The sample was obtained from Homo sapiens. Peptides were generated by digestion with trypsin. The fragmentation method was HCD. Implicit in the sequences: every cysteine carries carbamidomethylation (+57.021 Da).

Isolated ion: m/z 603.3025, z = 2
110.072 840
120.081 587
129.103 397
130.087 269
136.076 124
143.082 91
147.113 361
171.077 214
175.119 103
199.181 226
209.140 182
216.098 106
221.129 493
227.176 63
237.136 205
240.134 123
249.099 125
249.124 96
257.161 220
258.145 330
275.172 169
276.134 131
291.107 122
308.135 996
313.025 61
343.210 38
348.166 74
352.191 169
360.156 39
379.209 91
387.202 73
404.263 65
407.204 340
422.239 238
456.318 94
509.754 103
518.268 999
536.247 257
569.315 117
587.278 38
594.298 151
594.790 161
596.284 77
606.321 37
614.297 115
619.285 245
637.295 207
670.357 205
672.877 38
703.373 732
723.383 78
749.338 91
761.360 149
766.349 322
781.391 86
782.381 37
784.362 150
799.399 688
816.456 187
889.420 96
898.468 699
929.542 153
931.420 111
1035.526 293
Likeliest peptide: (ac)-QHVETFFQK [almost certain, 99%]
Intensity explained: 76%; Backbone bonds with an ion: 8 of 8; Protein match: Kv channel-interacting protein 4 (KCNIP4, Q6PIL6); Residues: 207-215
Annotated peaks: y1 147.113; y2 275.172; y3 422.239; y4 569.315; y5 670.357; y6 799.399; y7 898.468; y8 1035.526; y8(2+) 518.268; b1 171.077; b2 308.135; b3 407.204; b4 536.247; b5 637.295; b6 784.362; y1-H2O 129.103; y1-NH3 130.087; y2-H2O 257.161; y2-NH3 258.145; y6-H2O 781.391; y8-NH3(2+) 509.754; b2-NH3 291.107; b5-H2O 619.285; b6-H2O 766.349; a1 143.082; a3 379.209; prec-H2O(2+) 594.298; prec-NH3(2+) 594.790; HV-CO internal 209.140; TF-CO internal 221.129; HV internal 237.136; TF internal 249.124; FQ internal 276.134; immonium H 110.072; immonium F 120.081